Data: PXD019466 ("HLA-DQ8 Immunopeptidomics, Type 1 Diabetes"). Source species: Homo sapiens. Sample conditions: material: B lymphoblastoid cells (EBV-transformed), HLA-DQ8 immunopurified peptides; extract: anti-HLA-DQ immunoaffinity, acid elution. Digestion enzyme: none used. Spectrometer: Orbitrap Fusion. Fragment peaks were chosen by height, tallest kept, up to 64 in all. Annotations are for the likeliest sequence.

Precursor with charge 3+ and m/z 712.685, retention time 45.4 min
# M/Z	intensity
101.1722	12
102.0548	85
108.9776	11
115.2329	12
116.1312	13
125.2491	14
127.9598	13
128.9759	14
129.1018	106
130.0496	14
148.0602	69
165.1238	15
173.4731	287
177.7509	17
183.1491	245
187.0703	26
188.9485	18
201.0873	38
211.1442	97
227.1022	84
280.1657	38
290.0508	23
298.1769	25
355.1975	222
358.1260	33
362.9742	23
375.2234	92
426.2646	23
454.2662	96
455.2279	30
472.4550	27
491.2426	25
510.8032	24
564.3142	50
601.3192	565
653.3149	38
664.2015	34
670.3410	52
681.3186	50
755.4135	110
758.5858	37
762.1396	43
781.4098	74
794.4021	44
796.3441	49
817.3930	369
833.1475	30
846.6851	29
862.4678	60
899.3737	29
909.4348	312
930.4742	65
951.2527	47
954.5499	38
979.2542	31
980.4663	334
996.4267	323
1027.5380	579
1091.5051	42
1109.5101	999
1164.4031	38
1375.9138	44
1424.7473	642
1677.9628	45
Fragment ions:
  1109.5101 b11
  1027.5380 y9
  601.3192 y5
  817.3930 y7
  980.4663 b10
  909.4348 b9
  183.1491 a2
  355.1975 internal PEK
  211.1442 b2
  454.2662 internal PEKV
  375.2234 y3
  102.0548 imm(E)
  227.1022 internal EP
  148.0602 y1
  930.4742 y8
  564.3142 b6
  794.4021 b8
  1091.5051 b11-H2O
  653.3149 internal PISEPE
  201.0873 internal AE
  280.1657 internal PIS-H2O
  455.2279 internal PAGQT
  187.0703 internal DA
  298.1769 internal PIS
  130.0496 y1-H2O
Sequence: IPPAGQTEDAEPISEPEKVE (almost certain, 99%)
Theoretical neutral mass: 2135.0270 Da; Cleavages seen: 11 of 19; From protein: Hypoxia up-regulated protein 1 (HYOU1, Q9Y4L1); Taxon: Homo sapiens; Precursor neutral mass: 2135.033 Da